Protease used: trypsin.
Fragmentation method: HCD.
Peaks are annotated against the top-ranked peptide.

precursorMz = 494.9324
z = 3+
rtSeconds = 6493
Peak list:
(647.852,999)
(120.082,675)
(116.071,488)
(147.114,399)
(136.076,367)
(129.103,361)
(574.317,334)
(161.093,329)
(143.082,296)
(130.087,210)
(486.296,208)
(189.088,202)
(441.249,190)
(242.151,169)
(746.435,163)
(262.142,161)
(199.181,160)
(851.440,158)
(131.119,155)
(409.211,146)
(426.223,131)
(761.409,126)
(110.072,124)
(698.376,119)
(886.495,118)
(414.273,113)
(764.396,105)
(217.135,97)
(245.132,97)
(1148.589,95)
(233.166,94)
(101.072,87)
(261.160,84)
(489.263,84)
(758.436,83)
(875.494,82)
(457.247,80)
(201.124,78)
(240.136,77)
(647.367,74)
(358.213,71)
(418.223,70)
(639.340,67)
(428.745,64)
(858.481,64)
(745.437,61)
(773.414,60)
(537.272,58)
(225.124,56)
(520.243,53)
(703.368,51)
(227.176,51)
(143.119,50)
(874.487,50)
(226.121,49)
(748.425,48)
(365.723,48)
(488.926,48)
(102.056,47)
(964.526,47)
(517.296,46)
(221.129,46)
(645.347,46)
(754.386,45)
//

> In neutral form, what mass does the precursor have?
In daltons, 1481.775, from (m/z − 1.00728) × 3.

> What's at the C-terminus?
K, lysine.

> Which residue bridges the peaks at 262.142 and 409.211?
The match is phenylalanine (F): gap 147.069, residue mass 147.068.

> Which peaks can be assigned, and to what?
147.11 y1, 262.14 y2, 409.21 y3, 537.27 y4, 764.40 y7, 517.30 y9^2+, 574.32 y10^2+, 647.85 y11^2+, 698.38 y12^2+, 189.09 b2, 129.10 y1-18, 130.09 y1-17, 520.24 y4-17, 639.34 y11-17^2+, 161.09 a2, 488.93 p-18^3+, 242.15 int(LQ), 418.22 int(FNR), 101.07 imm. Q, 120.08 imm. F, 489.26 p-18^3+ isotope

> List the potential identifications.
STFNRLGGLQFDK
ID confidence: confident

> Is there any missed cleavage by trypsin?
1, after R5.

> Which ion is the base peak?
Peak at m/z 647.852, assigned y11^2+: the last 11 residues (FNRLGGLQFDK), charge 2+.